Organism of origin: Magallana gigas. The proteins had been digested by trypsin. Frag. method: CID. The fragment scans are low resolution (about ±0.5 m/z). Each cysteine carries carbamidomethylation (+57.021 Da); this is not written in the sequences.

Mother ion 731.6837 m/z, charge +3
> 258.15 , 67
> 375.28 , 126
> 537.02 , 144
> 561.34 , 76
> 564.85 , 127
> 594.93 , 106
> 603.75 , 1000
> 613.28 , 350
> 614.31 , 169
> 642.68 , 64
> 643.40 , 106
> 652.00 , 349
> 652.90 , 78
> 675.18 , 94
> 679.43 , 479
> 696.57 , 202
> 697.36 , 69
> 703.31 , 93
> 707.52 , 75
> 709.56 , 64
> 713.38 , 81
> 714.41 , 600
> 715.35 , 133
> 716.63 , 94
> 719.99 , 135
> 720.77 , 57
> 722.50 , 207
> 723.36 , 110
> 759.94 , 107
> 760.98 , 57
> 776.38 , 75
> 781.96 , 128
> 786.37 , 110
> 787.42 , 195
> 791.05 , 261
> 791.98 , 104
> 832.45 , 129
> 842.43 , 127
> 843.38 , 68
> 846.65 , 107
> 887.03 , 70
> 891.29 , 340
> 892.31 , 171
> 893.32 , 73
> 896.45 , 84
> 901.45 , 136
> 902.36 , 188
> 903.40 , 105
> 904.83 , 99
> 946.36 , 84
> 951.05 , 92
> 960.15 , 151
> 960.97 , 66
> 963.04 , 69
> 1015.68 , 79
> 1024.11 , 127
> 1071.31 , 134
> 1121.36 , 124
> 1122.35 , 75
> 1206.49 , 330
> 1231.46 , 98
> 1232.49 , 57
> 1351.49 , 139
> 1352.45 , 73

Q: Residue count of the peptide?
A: The peptide is 18 residues long.

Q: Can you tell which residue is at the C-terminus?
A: K, that is, lysine.

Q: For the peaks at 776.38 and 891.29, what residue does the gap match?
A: The gap amounts to 114.91; the matching residue is aspartate (D) at residue mass 115.03.

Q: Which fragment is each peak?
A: y(5) at 613.28; y(6) at 714.41; y(7) at 842.43; y(9)²⁺ at 537.02; y(11)²⁺ at 652.00; y(12)²⁺ at 709.56; y(15)²⁺ at 904.83; y(15)³⁺ at 603.75; b(6) at 776.38; b(7) at 891.29; b(9) at 1121.36; b(9)²⁺ at 561.34; b(11) at 1351.49; b(13)²⁺ at 791.05; b(16)²⁺ at 960.15; b(17)²⁺ at 1024.11; b(13)-H2O²⁺ at 781.96; b(15)-H2O²⁺ at 887.03; b(16)-H2O²⁺ at 951.05; y(5) isotope at 614.31; y(6) isotope at 715.35; y(7) isotope at 843.38; b(7) isotope at 892.31; b(9) isotope at 1122.35; b(11) isotope at 1352.45

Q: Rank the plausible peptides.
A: IRDEMMDTETEKTPLQQK - 0.90

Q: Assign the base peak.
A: At m/z 603.75 the ion is y(15)³⁺, which denotes the last 15 residues (EMMDTETEKTPLQQK), charge 3+.

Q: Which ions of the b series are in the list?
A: b6, b7, b9, b11, b13, b16 and b17.

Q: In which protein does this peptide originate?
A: Calcium-transporting ATPase (A0A8W8KGA5), residues 235 to 252 (not unique: other genes encoding it, 4).

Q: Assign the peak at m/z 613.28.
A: You are looking at y(5) at m/z 613.28, which corresponds to the last 5 residues (PLQQK), charge 1+.